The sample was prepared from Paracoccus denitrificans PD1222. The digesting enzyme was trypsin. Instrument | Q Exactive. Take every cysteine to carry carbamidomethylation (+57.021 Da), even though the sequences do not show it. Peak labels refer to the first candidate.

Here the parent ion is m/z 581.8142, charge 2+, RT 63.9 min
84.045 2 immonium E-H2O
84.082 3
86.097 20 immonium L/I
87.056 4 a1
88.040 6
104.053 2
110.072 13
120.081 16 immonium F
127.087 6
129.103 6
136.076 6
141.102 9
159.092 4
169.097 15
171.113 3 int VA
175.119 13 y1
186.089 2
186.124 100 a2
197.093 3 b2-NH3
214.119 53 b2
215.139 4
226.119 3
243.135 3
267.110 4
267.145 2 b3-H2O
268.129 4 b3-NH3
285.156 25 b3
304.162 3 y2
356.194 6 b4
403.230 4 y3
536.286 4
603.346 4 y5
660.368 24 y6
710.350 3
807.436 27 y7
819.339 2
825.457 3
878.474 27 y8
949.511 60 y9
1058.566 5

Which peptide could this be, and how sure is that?
NVAAFGSLVER
Confidence in the match: 0.99

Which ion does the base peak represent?
m/z 186.124 corresponds to a2, i.e. the first 2 residues (NV), charge 1+, minus CO.

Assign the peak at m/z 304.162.
Ion y2 is the peak at m/z 304.162: the last 2 residues (ER), charge 1+.

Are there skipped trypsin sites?
Count: 0.

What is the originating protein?
Extracellular solute-binding protein, family 5 (Pden_0608, A1AZM6), residues 276 to 286.